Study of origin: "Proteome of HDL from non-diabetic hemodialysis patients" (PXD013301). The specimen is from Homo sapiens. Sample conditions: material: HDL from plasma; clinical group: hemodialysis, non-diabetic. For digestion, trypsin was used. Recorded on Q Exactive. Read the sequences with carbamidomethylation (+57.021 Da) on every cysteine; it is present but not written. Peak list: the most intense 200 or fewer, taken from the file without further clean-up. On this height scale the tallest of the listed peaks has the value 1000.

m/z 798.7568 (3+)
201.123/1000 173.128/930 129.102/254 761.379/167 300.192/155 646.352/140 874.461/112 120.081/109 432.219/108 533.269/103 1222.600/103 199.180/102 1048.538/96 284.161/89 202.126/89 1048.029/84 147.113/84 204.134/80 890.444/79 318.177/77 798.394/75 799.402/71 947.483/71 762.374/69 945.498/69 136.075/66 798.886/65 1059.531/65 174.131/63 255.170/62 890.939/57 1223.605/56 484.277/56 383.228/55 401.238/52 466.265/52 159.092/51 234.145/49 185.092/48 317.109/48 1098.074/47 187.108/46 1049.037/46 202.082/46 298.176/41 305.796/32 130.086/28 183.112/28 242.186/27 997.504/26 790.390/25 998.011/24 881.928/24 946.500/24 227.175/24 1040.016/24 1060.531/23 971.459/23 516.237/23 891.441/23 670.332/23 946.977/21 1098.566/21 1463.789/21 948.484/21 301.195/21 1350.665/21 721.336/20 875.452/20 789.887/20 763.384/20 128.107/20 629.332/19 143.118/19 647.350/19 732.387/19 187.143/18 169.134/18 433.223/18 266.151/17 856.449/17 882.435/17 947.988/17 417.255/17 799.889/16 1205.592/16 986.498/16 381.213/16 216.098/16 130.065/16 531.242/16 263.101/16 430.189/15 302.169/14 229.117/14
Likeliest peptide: SLVTTLNSDLKYNALDLTNNGK (confidence 0.99)
PTMs: none
Error: +2.0 ppm
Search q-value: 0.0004
Protein's organism: Homo sapiens
Observed mass: 2393.249 Da
Fragment ions:
129.102,y1-H2O+
130.086,y1-NH3+
136.075,imm Y
147.113,y1+
173.128,a2+
174.131,a2+ isotope
183.112,b2-H2O+
187.108,y2-NH3+
201.123,b2+
202.082,int NS
202.126,b2+ isotope
204.134,y2+
216.098,int TN
229.117,int DL
242.186,int LK
284.161,int VTT-H2O
300.192,b3+
301.195,b3+ isotope
302.169,int VTT
317.109,int NSD
318.177,y3+
383.228,b4-H2O+
401.238,b4+
430.189,int LNSD
432.219,y4+
433.223,y4+ isotope
484.277,b5-H2O+
516.237,y5-NH3+
533.269,y5+
629.332,y6-NH3+
646.352,y6+
647.350,y6+ isotope
732.387,y13++
761.379,y7+
856.449,y8-H2O+
874.461,y8+
881.928,y16-NH3++
882.435,y16-NH3++ isotope
890.444,y16++
890.939,y16++ isotope
891.441,y16++ 2nd isotope
945.498,y9+
946.500,y9+ isotope
946.977,y17++
997.504,y18++
998.011,y18++ isotope
1048.029,y19++
1048.538,y19++ isotope
1049.037,y19++ 2nd isotope
1059.531,y10+
1060.531,y10+ isotope
1205.592,y11-NH3+
1222.600,y11+
1223.605,y11+ isotope
1463.789,y13+